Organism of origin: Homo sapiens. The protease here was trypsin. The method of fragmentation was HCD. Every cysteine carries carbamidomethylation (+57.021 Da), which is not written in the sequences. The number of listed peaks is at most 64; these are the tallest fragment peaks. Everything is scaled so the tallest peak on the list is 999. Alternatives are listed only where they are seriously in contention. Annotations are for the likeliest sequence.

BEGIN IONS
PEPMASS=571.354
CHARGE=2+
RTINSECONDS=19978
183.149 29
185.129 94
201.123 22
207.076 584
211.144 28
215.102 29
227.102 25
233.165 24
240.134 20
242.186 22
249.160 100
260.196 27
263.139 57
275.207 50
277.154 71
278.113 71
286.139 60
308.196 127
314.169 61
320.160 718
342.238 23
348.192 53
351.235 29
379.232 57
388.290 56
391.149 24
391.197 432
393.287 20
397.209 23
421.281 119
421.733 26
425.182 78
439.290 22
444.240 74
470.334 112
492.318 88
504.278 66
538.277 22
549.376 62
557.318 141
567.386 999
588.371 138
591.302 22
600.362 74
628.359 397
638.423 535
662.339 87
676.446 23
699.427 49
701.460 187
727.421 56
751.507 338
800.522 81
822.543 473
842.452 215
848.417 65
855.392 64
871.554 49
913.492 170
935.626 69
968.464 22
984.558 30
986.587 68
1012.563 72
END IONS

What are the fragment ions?
260.20 [y2+]; 470.33 [y4+]; 567.39 [y5+]; 638.42 [y6+]; 751.51 [y7+]; 822.54 [y8+]; 935.63 [y9+]; 207.08 [b1+]; 320.16 [b2+]; 391.20 [b3+]; 504.28 [b4+]; 242.19 [y2-H2O+]; 183.15 [internal PI-CO]; 185.13 [internal LA]; 211.14 [internal PI]; 308.20 [internal PPI]; 379.23 [internal IAPP]; 421.28 [internal PPII]

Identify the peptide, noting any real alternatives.
  [+43.0058]-YLAIAPPIIK (99%)

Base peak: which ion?
You are looking at y5+ at m/z 567.386, which corresponds to the last 5 residues (PPIIK), charge 1+.

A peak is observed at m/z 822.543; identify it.
That's y8+ at m/z 822.543, in other words the last 8 residues (AIAPPIIK), charge 1+.

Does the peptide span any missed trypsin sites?
Missed sites: 0.

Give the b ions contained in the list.
b1, b2, b3 and b4.